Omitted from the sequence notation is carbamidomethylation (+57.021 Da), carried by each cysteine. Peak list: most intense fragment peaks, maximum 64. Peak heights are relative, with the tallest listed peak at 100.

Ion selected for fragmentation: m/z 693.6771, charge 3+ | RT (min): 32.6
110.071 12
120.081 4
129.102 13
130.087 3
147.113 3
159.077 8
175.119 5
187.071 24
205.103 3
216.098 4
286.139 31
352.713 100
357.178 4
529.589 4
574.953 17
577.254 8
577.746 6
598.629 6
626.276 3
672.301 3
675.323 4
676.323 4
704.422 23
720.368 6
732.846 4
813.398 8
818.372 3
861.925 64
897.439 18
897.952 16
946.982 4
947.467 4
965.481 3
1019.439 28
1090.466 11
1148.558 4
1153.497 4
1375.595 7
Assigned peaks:
175.119 → y1 +R
704.422 → y5
352.713 → y5²⁺
1148.558 → y9
720.368 → y11²⁺ +YK
813.398 → y13²⁺ +GE
861.925 → y14²⁺ +P
897.439 → y15²⁺ +A
598.629 → y15³⁺
946.982 → y16²⁺ +V
187.071 → b2 +DA
286.139 → b3 +V
357.178 → b4 +A
1375.595 → b13
159.077 → a2
Best hit: DAVAPGEYKAEEDPRLYR (prob. 90%)
Mods: none
Elemental formula: C91H139N25O31
Calculated mass: 2078.0069 Da
Mass error: +1.2 ppm
Protein match: Membrane-associated phosphatidylinositol transfer protein 1 (Pitpnm1, O35954)
Residues: 146-163
Protein's organism: Mus musculus
Observed mass: 2078.009 Da
Residues whose order the peaks leave open: D1-A2, G6-E7, Y8-K9, A10-D13, P14-Y17

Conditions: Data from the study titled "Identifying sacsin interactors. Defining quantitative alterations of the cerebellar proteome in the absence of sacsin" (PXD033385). Species listed for the study: Homo sapiens and Mus musculus. Mouse cerebellum lysed in 8 M urea, in-solution trypsin digestion, label-free nLC-ESI-MS/MS on Orbitrap Exploris 480; sacsin immunoprecipitation eluates from differentiated SH-SY5Y cells analysed on Q Exactive HF. The sample: strain: C57BL/6; material: cerebellum; genotype: wild type; extract: whole tissue lysate (8 M urea); method: Orbitrap Exploris 480. Protease for the digest: trypsin. Which fragmentation method? HCD.